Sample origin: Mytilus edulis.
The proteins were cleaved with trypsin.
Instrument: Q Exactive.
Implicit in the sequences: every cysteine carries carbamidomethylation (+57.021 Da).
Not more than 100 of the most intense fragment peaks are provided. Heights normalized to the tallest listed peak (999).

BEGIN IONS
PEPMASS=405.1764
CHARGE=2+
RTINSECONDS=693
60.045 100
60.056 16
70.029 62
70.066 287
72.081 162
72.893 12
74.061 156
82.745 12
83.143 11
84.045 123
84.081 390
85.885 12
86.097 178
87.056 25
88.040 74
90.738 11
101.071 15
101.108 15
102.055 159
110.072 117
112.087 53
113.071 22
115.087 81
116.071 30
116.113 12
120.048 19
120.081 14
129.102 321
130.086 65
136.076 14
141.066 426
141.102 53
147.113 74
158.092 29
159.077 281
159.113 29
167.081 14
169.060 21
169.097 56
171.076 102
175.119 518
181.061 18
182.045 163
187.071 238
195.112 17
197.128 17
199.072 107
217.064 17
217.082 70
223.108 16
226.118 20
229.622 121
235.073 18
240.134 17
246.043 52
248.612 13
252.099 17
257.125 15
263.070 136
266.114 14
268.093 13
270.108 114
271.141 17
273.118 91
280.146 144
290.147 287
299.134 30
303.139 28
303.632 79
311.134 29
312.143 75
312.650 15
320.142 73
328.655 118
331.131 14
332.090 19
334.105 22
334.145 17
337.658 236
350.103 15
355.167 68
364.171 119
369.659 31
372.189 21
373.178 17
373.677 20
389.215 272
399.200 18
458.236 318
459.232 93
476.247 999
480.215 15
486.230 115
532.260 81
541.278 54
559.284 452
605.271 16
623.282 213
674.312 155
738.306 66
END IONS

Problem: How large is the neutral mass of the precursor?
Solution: 808.338 Da; that is (m/z − 1.00728) times 2.

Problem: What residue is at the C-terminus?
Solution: R, arginine.

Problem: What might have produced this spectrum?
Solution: ADM[Oxidation]SVDR
Posterior probability: 99%
Alternatives: none

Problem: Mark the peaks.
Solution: 175.119 y1 | 290.147 y2 | 389.215 y3 | 476.247 y4 | 623.282 y5 | 312.143 y5²⁺ | 738.306 y6 | 369.659 y6²⁺ | 187.071 b2 | 334.105 b3 | 158.092 y1-NH3 | 273.118 y2-NH3 | 372.189 y3-NH3 | 458.236 y4-H2O | 229.622 y4-H2O²⁺ | 559.284 y5-CH4SO | 605.271 y5-H2O | 280.146 y5-CH4SO²⁺ | 303.139 y5-H2O²⁺ | 303.632 y5-NH3²⁺ | 674.312 y6-CH4SO | 337.658 y6-CH4SO²⁺ | 169.060 b2-H2O | 270.108 b3-CH4SO | 159.077 a2 | 373.178 parent-CH4SO²⁺ | 332.090 int. DM[Oxidation]S-H2O | 334.145 int. M[Oxidation]SV | 350.103 int. DM[Oxidation]S | 60.045 imm. S | 72.081 imm. V | 88.040 imm. D | 112.087 imm. R-NH3

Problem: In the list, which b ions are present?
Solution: b2 and b3.